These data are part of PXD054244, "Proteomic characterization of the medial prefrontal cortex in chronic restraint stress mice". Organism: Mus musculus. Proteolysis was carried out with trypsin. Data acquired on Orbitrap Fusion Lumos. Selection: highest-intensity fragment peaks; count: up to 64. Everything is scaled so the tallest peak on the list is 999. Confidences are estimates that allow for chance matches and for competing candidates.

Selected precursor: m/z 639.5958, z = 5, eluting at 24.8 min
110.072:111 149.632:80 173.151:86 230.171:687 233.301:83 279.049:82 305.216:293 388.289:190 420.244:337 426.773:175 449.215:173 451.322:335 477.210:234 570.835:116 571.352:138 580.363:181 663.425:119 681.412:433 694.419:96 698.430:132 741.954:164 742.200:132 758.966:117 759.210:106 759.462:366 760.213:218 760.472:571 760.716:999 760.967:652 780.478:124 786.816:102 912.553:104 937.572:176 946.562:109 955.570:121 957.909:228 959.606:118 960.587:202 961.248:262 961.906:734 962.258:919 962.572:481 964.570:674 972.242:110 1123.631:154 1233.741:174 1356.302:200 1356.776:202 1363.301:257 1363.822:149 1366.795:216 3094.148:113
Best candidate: (tmtpro)-DK(tmtpro)PVK(tmtpro)TESK(tmtpro)PSVTEK(tmtpro) 99%
Formula: C112[13C]35H250N24[15N]10O41
Precursor mass error: +0.8 ppm
Matched intensity: 23%
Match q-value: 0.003
Source protein: Microtubule-associated protein 1B (Map1b, P14873)
Neutral mass: 3192.943 Da
Stretches of unproven order: P3-K9, P10-S11
Peak labels: 964.570 = y6; 681.412 = y3; 420.244 = b1; 451.322 = y1; 305.216 = cleaved tag; 1363.301 = b14-18^2; 580.363 = y2; 426.773 = b2^2; 1363.822 = b14-17^2; 780.478 = y4; 946.562 = y6-18